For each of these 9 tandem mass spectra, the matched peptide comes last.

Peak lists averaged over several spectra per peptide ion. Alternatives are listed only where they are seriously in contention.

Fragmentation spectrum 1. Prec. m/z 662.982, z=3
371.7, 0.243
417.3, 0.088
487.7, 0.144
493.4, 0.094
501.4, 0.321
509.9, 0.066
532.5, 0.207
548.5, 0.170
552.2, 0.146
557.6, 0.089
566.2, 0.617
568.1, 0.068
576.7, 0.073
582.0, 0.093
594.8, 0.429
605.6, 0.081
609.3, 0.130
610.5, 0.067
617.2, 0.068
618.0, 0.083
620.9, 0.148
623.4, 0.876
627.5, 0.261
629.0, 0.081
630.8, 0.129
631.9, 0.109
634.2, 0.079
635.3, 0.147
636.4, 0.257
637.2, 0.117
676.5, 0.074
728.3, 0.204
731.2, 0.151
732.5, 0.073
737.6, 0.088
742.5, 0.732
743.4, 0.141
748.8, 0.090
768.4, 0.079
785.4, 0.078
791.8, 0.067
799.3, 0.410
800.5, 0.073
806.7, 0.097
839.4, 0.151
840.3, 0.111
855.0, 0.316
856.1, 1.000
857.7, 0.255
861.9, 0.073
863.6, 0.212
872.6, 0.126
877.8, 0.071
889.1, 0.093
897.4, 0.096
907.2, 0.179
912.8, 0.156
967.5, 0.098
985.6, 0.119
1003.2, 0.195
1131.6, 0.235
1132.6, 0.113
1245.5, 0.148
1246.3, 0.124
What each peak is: y6++ (371.7) | y9++ (594.8) | b10++ or y5-H2O+ (623.4) | y6+ (742.5) | y6+ isotope (743.4) | b7+ (799.3) | b14++ (839.4) | y14++ (863.6) | b10+ (1245.5) | b10+ isotope (1246.3)
Peptide call: TC[+57.0215]SYASEWFLTLFAYK
Confidence in the match: fairly high, 90%
Also possible: -
Elemental formula: C95H131N19O26S
Organism: Schizosaccharomyces pombe

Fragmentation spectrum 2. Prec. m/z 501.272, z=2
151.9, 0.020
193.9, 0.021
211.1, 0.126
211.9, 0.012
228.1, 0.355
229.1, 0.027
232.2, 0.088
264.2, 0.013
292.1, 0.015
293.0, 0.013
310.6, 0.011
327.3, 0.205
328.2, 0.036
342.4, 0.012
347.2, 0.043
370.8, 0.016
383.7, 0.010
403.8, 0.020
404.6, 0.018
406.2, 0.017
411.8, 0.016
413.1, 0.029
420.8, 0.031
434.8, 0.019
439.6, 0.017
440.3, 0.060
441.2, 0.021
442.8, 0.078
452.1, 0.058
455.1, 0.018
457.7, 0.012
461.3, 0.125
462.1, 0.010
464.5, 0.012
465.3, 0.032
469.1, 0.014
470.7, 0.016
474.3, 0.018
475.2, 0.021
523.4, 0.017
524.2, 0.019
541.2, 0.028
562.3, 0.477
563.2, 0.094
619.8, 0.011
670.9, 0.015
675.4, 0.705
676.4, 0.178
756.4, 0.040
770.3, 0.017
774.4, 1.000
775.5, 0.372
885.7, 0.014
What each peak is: b2-NH3+ (211.1) | b2+ (228.1) | y2+ (232.2) | b3+ (327.3) | y3+ (347.2) | b4+ (440.3) | b4+ isotope (441.2) | y8-H2O++ (442.8) | y4+ (461.3) | y4+ isotope (462.1) | y5+ (562.3) | y5+ isotope (563.2) | y6+ (675.4) | y6+ isotope (676.4) | y7-H2O+ (756.4) | y7+ (774.4) | y7+ isotope (775.5)
Peptide call: VQVITNDGR
Confidence in the match: high, 99%
Also possible: -
Elemental formula: C41H72N14O15
Organism: Schizosaccharomyces pombe

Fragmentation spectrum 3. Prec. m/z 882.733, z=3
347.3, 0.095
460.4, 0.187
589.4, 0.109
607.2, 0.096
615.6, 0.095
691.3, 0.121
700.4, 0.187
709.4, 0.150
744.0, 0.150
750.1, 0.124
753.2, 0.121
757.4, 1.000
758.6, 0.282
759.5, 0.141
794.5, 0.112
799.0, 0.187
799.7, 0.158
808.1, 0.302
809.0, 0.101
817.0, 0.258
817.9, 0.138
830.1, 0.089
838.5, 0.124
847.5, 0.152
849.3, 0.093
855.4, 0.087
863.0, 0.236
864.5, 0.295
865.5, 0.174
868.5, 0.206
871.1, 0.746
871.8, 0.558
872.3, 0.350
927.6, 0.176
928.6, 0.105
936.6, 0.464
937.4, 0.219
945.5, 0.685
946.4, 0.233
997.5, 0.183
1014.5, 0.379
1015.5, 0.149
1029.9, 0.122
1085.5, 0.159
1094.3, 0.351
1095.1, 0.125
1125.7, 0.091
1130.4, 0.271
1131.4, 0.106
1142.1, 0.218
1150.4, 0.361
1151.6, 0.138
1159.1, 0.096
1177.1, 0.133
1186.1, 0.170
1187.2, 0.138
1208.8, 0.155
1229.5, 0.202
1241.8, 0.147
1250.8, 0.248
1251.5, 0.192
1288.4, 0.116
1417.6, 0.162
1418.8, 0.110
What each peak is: y3+ (347.3) | y4+ (460.4) | y5+ (589.4) | b13-H2O++ (700.4) | b13++ (709.4) | b14-H2O++ (744.0) | b14++ (753.2) | y7+ (757.4) | y7+ isotope (758.6) | y15++ (794.5) | b15-H2O++ (808.1) | b15++ (817.0) | y23+++ (849.3) | y8-H2O+ (868.5) | b16-H2O++ (871.8) | b17-H2O++ (936.6) | b17++ or b8+ (945.5) | y9-NH3+ (997.5) | y9+ (1014.5) | y9+ isotope (1015.5) | b19++ (1029.9) | b20++ or y20++ (1094.3) | b10+ (1130.4) | b10+ isotope (1131.4) | b21++ (1150.4) | y21++ (1159.1) | b22-H2O++ (1177.1) | b22++ (1186.1) | y22++ (1208.8) | y11+ (1229.5) | b23++ (1250.8) | b12+ (1288.4) | b13+ (1417.6)
Peptide call: TEVETTHM[+15.9949]NAGTESQQEPAELAEK
Confidence in the match: high, 99%
Also possible: -
Elemental formula: C107H172N30O46S
Organism: Schizosaccharomyces pombe

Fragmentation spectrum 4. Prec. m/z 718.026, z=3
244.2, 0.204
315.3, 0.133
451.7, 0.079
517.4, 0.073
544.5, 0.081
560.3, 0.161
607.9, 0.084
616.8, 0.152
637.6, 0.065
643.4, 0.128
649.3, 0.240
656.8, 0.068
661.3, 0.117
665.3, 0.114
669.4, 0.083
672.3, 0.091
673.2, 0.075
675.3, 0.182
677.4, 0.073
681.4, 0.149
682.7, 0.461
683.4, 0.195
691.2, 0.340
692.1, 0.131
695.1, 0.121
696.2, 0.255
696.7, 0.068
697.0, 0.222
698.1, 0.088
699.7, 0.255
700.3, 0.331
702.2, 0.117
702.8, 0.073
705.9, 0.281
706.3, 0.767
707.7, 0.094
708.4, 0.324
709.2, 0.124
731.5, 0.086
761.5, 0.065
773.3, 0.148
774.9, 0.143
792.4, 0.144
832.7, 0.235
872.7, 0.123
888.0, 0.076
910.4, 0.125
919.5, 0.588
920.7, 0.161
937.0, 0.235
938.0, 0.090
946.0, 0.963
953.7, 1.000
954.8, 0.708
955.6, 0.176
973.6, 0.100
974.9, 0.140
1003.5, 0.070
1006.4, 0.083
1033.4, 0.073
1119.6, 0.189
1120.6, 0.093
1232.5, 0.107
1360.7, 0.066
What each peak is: y2+ (244.2) | y3+ (315.3) | y9++ (517.4) | y5+ (544.5) | b10++ (560.3) | b11-H2O++ (607.9) | b11++ (616.8) | y6+ (691.2) | y6+ isotope (692.1) | b13++ (731.5) | y7+ (792.4) | y15-H2O++ (872.7) | b16++ (919.5) | b17-H2O++ (946.0) | y17-H2O++ (973.6) | b18++ (1003.5) | b9+ (1006.4) | y9+ (1033.4) | b10+ (1119.6) | b10+ isotope (1120.6) | b11+ (1232.5) | b12+ (1360.7)
Peptide call: TSSDQIM[+15.9949]NLLLQTM[+15.9949]QTAPK
Confidence in the match: fairly high, 90%
Also possible: -
Elemental formula: C89H154N24O33S2
Organism: Schizosaccharomyces pombe

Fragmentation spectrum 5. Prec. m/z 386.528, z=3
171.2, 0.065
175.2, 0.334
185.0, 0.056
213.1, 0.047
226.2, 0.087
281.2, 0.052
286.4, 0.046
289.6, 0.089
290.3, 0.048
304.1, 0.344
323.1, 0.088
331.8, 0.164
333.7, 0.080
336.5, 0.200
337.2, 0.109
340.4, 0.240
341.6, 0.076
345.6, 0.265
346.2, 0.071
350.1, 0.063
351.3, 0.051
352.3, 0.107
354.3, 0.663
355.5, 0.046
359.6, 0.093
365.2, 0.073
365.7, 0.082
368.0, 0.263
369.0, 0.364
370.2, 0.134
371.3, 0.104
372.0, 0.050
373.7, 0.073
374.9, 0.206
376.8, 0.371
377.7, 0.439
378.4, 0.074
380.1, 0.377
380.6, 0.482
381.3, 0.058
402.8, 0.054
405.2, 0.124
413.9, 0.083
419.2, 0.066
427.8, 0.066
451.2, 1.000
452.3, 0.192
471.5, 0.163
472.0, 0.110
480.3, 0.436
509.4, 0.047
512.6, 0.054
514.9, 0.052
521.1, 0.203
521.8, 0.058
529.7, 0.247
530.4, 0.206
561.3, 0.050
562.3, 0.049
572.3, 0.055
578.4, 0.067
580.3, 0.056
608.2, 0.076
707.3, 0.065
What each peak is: a2+ (171.2) | y1+ (175.2) | y3++ (226.2) | b5++ (289.6) | y2+ (304.1) | b6++ (354.3) | precursor-H2O+++ (380.6) | b7++ (427.8) | y3+ (451.2) | y3+ isotope (452.3) | y7++ (480.3) | y8++ (529.7) | b5+ (578.4) | y4+ (580.3) | b6+ (707.3)
Peptide call: VVHQNEFER
Confidence in the match: high, 99%
Also possible: -
Elemental formula: C50H76N16O16
Organism: Schizosaccharomyces pombe

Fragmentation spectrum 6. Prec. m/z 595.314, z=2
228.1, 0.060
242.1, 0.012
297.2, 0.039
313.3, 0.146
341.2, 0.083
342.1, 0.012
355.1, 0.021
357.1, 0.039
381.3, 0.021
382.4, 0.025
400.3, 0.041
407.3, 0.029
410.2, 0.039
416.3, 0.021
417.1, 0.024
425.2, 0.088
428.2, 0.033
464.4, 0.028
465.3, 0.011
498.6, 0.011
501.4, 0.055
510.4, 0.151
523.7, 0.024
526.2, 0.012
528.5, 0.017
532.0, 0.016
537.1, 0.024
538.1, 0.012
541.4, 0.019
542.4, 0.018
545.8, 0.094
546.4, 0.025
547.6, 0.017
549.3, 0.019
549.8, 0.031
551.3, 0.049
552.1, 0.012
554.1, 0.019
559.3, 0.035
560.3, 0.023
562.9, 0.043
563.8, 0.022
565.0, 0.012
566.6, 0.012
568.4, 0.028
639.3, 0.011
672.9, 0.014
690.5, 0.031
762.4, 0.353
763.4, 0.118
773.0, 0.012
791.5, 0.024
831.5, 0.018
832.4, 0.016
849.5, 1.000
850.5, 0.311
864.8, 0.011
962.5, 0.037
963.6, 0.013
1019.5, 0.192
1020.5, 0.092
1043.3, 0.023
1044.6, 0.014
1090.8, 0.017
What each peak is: b3+ (228.1) | a4+ (313.3) | b4+ (341.2) | a5+ (400.3) | y3+ (407.3) | b5-H2O+ (410.2) | y8++ (425.2) | b5+ (428.2) | y4+ (464.4) | y4+ isotope (465.3) | y10++ (510.4) | y11++ (545.8) | y5+ (551.3) | y7+ (762.4) | y7+ isotope (763.4) | y8+ (849.5) | y8+ isotope (850.5) | y9+ (962.5) | y9+ isotope (963.6) | y10+ (1019.5) | y10+ isotope (1020.5)
Peptide call: VAGISPNSGPYK
Confidence in the match: high, 99%
Also possible: -
Elemental formula: C53H84N14O17
Organism: Schizosaccharomyces pombe

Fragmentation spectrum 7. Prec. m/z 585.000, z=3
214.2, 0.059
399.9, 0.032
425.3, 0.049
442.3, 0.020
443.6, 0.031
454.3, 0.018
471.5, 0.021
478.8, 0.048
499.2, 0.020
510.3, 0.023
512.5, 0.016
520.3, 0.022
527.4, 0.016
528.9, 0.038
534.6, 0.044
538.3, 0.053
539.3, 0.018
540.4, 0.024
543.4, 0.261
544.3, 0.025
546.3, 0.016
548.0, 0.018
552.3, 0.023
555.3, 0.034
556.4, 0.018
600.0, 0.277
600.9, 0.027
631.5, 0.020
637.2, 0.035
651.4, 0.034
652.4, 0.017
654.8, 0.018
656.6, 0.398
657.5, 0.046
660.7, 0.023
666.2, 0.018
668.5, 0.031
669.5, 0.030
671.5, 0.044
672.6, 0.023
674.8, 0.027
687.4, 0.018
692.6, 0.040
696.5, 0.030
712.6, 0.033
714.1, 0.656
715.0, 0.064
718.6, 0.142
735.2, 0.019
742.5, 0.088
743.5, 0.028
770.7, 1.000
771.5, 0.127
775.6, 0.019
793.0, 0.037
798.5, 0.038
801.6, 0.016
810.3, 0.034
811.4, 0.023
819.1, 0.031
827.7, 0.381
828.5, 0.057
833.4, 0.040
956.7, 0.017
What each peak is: b2+ (214.2) | b4+ (442.3) | b5-NH3+ (538.3) | b5-NH3+ isotope (539.3) | y10++ (543.4) | b5+ (555.3) | y11++ (600.0) | b6-NH3+ (651.4) | b6-NH3+ isotope (652.4) | y12++ (656.6) | b6+ (668.5) | y13++ (714.1) | y14++ (770.7) | y7+ (798.5) | y15++ (827.7)
Peptide call: VNLDLIEASPAVRLDK
Confidence in the match: high, 99%
Also possible: -
Elemental formula: C77H133N21O25
Organism: Schizosaccharomyces pombe

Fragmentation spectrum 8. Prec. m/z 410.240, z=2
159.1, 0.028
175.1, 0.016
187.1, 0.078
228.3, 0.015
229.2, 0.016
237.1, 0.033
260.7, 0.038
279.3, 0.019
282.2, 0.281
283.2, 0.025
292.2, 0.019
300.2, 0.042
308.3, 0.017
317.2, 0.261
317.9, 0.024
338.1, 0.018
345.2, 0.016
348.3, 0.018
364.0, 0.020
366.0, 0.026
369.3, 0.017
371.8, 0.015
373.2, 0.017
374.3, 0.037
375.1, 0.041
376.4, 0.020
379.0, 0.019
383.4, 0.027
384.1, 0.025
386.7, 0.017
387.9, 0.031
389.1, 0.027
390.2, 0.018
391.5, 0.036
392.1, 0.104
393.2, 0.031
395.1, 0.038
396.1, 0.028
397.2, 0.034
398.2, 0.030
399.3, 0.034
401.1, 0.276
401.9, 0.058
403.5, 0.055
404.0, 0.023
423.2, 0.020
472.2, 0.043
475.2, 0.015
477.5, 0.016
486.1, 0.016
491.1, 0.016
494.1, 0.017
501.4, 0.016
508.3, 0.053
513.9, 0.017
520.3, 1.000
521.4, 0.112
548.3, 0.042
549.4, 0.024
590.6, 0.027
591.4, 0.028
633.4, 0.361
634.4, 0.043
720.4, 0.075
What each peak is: a2+ (159.1) | b2+ (187.1) | b3-H2O+ (282.2) | b3+ (300.2) | y5++ (317.2) | b4+ (397.2) | precursor-H2O++ (401.1) | y3+ (423.2) | y4+ (520.3) | y4+ isotope (521.4) | y5+ (633.4) | y5+ isotope (634.4) | y6+ (720.4)
Peptide call: VSLPTFR
Confidence in the match: high, 98%
Also possible: -
Elemental formula: C38H62N10O10
Organism: Schizosaccharomyces pombe

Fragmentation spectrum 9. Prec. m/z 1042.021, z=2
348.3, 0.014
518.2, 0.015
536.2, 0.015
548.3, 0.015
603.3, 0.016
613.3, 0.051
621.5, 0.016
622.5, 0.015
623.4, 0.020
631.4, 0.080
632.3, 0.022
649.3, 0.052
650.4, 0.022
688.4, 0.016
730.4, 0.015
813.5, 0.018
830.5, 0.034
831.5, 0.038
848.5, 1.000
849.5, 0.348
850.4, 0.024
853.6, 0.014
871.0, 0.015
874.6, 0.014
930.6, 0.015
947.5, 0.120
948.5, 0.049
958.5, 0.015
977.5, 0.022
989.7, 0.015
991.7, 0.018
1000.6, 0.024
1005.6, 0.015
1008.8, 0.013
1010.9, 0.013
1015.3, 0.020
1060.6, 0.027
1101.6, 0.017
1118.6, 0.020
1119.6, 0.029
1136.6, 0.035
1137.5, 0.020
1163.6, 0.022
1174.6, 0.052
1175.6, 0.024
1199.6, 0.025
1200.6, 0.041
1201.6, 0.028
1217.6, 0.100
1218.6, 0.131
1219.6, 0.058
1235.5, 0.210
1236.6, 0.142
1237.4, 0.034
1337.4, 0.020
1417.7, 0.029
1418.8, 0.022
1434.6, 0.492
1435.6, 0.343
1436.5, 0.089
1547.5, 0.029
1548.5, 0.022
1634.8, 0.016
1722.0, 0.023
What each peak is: b6-H2O+ (631.4) | b6-H2O+ isotope (632.3) | b6+ (649.3) | b6+ isotope (650.4) | y8-H2O+ (830.5) | y8-NH3+ (831.5) | y8+ (848.5) | y8+ isotope (849.5) | y9+ (947.5) | y9+ isotope (948.5) | y10+ (1060.6) | b10-H2O+ (1118.6) | b10-NH3+ (1119.6) | b10+ (1136.6) | b10+ isotope (1137.5) | y11+ (1174.6) | y11+ isotope (1175.6) | b11-H2O+ (1217.6) | b11-NH3+ (1218.6) | b11-NH3+ isotope (1219.6) | b11+ (1235.5) | b11+ isotope (1236.6) | y13-NH3+ (1417.7) | y13-NH3+ isotope (1418.8) | y13+ (1434.6) | y13+ isotope (1435.6) | y16+ (1722.0)
Peptide call: TPYSSLPYNLVPQNSSTSK
Confidence in the match: high, 99%
Also possible: -
Elemental formula: C92H143N23O32
Organism: Schizosaccharomyces pombe

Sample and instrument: The analysed material came from Schizosaccharomyces pombe. Fragmented by CID. Fragment m/z values are accurate only to about 0.5.